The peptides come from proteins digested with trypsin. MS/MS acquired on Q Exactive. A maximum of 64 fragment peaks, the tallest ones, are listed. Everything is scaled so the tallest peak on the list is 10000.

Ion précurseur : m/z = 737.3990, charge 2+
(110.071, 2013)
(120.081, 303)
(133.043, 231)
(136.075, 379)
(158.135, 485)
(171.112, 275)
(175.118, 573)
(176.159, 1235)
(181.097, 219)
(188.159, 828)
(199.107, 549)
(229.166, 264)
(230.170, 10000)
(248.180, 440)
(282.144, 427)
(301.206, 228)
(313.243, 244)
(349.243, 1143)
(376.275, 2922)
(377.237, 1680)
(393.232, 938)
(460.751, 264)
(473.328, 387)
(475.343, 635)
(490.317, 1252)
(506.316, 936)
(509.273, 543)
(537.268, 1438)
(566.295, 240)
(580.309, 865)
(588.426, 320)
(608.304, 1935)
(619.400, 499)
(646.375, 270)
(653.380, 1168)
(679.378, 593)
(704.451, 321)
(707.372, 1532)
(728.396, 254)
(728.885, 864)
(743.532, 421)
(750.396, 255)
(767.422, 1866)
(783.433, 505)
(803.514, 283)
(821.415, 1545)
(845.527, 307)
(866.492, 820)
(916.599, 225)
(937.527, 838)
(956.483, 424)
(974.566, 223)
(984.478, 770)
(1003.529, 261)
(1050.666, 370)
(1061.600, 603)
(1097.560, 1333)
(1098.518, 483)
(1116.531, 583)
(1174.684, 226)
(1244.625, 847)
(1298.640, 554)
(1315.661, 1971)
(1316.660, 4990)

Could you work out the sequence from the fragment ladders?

The precursor at m/z 737.3990 with charge 2+ has a neutral mass of 1472.783 Da.

Here is the y series, read from the C-terminus and starting from water plus a proton (19.018):
y1 376.275: +357.257 = K(+229.16)
y2 490.317: +114.042 = N
y3 653.380: +163.063 = Y
y4 767.422: +114.042 = N
y5 866.492: +99.070 = V
y6 937.527: +71.035 = A
y7 1097.560: +160.033 = C(+57.02)
Subtract the last y ion from the whole peptide (MH+): 376.23 = F with the terminal +229.16

b series from the N-terminal end, starting value H+ (1.007):
b1 377.237: +376.230 = F with the terminal +229.16
b2 537.268: +160.031 = C(+57.02)
b3 608.304: +71.036 = A
b4 707.372: +99.068 = V
b5 821.415: +114.043 = N
b6 984.478: +163.063 = Y
b7 1098.518: +114.040 = N
What is left from the last b ion to MH+ less water: 357.26 = K(+229.16)

The matching peptide is (tmt)-FC(cam)AVNYNK(tmt); 1472.785 Da is its calculated mass.

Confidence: 0.99
Fragment matches:
120.081: imm F
133.043: imm C(cam)
136.075: imm Y
171.112: AV internal
230.170: intact tag
349.243: a1
376.275: y1
377.237: b1
460.751: y6-NH3++
490.317: y2
509.273: a2
537.268: b2
580.309: a3
608.304: b3
653.380: y3
679.378: a4
707.372: b4
728.396: prec-H2O++
728.885: prec-NH3++
750.396: y4-NH3
767.422: y4
821.415: b5
866.492: y5
937.527: y6
956.483: a6
984.478: b6
1097.560: y7
1098.518: b7